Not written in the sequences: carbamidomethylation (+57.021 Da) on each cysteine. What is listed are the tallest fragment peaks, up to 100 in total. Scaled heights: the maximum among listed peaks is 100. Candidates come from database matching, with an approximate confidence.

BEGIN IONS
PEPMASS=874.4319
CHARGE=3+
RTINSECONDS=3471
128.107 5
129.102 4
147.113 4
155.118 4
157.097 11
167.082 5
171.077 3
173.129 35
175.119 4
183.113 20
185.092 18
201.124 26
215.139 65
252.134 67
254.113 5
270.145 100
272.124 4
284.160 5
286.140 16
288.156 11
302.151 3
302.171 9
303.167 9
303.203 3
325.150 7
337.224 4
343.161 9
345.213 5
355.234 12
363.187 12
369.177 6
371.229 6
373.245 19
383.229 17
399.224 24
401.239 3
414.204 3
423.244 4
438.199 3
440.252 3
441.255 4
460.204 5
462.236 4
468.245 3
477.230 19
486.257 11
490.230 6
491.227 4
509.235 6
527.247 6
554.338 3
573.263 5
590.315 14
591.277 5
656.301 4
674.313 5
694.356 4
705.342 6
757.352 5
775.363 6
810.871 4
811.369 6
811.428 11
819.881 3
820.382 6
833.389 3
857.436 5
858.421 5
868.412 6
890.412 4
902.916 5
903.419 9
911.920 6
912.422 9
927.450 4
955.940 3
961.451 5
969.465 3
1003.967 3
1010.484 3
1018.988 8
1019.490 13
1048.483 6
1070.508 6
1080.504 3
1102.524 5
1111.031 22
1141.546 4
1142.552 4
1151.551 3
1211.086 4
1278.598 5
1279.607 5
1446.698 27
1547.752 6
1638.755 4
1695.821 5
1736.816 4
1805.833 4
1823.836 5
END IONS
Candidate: VTSIPSPSSAFTPAHATTSSHASPSPV (0.99)
Mass error: -1.2 ppm
Share of listed intensity explained: 58%
Bond coverage: 16 of 26
Residues the ladder does not order: V1-T2, P5-S6, P7-F11, P13-A14, H21-A22, P26-V27
Fragment ions:
270.145,b3-H2O
215.139,y2
173.129,a2
1446.698,y15
201.124,b2
399.224,y4
1111.031,y23 2+
183.113,b2-H2O
373.245,a4
185.092,int. PS
383.229,b4-H2O
1019.490,y21 2+ isotope
486.257,y5
288.156,b3
157.097,int. PS-CO
302.171,y3
343.161,int. PSSA
1018.988,y21 2+
369.177,int. PSPS
868.412,y9
1070.508,y11
1547.752,y16
527.247,int. PSPSSA
490.230,int. PSSAF
1279.607,y13 isotope
284.160,y3-H2O
591.277,int. PSSAFT
254.113,int. SPS-H2O
1278.598,y13
167.082,int. PS-H2O
961.451,y20-H2O 2+
272.124,int. SPS
694.356,y7
1142.552,y12 isotope
1141.546,y12
1211.086,y25 2+
401.239,b4
468.245,y5-H2O
969.465,y10
1151.551,b24-H2O 2+

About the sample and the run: Sample organism: Homo sapiens. Method used for fragmentation: HCD.